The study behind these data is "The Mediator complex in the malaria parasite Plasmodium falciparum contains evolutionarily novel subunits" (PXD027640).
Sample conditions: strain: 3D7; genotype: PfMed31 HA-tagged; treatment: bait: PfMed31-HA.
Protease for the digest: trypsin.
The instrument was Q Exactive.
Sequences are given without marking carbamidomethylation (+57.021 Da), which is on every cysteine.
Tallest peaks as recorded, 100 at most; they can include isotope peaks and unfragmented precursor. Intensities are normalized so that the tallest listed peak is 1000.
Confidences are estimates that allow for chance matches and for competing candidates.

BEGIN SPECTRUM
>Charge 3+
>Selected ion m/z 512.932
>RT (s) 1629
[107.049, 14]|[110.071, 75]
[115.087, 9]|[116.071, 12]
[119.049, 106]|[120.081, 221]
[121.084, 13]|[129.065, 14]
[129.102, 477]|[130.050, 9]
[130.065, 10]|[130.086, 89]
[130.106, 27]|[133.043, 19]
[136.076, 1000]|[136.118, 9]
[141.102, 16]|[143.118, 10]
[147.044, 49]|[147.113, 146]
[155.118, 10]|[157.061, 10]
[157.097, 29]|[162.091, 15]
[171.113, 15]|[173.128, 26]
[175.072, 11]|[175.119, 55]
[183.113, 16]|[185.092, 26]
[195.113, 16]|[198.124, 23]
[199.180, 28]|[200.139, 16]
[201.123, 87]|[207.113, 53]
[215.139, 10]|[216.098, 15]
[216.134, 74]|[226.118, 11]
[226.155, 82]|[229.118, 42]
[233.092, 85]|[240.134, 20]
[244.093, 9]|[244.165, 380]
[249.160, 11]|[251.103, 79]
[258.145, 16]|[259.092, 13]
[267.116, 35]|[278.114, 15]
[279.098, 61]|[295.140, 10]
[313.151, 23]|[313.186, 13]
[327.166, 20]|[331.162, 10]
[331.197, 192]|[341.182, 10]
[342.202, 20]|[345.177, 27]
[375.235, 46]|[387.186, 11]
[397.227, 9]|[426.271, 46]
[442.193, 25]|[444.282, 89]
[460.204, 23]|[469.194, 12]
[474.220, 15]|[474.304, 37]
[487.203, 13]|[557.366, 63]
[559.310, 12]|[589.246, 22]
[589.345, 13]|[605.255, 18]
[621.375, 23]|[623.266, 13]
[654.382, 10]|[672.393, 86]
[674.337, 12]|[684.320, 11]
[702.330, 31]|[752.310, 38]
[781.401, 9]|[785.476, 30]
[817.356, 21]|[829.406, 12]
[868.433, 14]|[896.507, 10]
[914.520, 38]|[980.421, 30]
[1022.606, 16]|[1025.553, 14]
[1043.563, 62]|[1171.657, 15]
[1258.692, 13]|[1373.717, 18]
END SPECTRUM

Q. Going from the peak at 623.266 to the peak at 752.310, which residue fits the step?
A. Gap of 129.044 observed, consistent with residue mass 129.043 for glutamate (E).

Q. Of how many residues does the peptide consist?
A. 13 residues long.

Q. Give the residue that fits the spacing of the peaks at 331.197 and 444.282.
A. Gap: 113.085 | Match: leucine or isoleucine (L/I) | Residue mass: 113.084

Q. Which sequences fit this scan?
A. YDSKEELDILSPK
Chance of being right: 99%

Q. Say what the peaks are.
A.
y1-H2O: 129.102
y1-NH3: 130.086
immonium Y: 136.076
y1: 147.113
y3-H2O^2: 157.097
LS-CO internal: 173.128
LS-H2O internal: 183.113
SP internal: 185.092
SK-H2O internal: 198.124
LS internal: 201.123
SK internal: 216.134
y2-H2O: 226.155
LD internal: 229.118
KE-H2O internal: 240.134
y2: 244.165
a2: 251.103
KE internal: 258.145
EE internal: 259.092
b2: 279.098
DSK-H2O internal: 313.151
y3-H2O: 313.186
SKE-H2O internal: 327.166
DSK internal: 331.162
y3: 331.197
LDI internal: 342.202
SKE internal: 345.177
KEE internal: 387.186
y4-H2O: 426.271
y4: 444.282
DSKE internal: 460.204
SKEE internal: 474.220
EELD internal: 487.203
y5: 557.366
b5-H2O: 605.255
b5: 623.266
y6-H2O: 654.382
y6: 672.393
b6: 752.310
y7: 785.476
y8-H2O: 896.507
y8: 914.520
b8: 980.421
y9-H2O: 1025.553
y9: 1043.563
y10: 1171.657
y11: 1258.692
y12: 1373.717

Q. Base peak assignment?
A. The ion observed at m/z 136.076 is immonium Y. It represents the immonium ion of tyrosine.

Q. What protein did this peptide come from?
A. Mediator of RNA polymerase II transcription subunit 18, putative (PF3D7_1213200, Q8I5S3), residues 105 to 117.